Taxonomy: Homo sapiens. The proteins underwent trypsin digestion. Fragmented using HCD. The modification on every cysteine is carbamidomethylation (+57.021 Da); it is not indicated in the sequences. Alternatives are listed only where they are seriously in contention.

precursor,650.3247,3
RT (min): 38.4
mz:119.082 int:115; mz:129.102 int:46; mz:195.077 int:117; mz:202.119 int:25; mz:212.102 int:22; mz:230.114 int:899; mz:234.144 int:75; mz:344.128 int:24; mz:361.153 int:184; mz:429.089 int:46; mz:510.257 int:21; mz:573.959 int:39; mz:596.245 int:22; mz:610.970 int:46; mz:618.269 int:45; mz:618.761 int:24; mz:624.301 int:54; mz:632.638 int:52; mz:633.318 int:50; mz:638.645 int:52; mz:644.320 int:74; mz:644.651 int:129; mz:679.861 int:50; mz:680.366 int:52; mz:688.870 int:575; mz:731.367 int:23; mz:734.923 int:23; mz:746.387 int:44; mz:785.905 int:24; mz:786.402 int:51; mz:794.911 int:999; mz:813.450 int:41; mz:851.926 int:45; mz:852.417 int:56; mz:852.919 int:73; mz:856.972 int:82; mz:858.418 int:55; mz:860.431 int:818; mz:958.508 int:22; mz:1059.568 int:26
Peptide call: TQMPDPKTFKQHFESK 90%
Modified residues: none
Chemical formula: C87H133N23O26S
Monoisotopic mass: 1947.9513 Da
Mass error: +0.5 ppm
Matched intensity: 81%
Species: Homo sapiens
Neutral mass: 1947.952 Da
Residues the ladder does not order: T1-Q2, P6-H12, F13-E14, S15-K16
What each peak is: {"234.144": "y(2)", "510.257": "y(4)", "688.870": "y(11)++", "746.387": "y(12)++", "794.911": "y(13)++", "860.431": "y(14)++", "573.959": "y(14)+++", "230.114": "b(2)", "361.153": "b(3)", "858.418": "b(14)++", "129.102": "y(1)-H2O", "679.861": "y(11)-H2O++", "680.366": "y(11)-NH3++", "785.905": "y(13)-H2O++", "786.402": "y(13)-NH3++", "851.926": "y(14)-NH3++", "212.102": "b(2)-H2O", "344.128": "b(3)-NH3", "202.119": "a(2)", "644.320": "precursor-H2O+++", "644.651": "precursor-NH3+++"}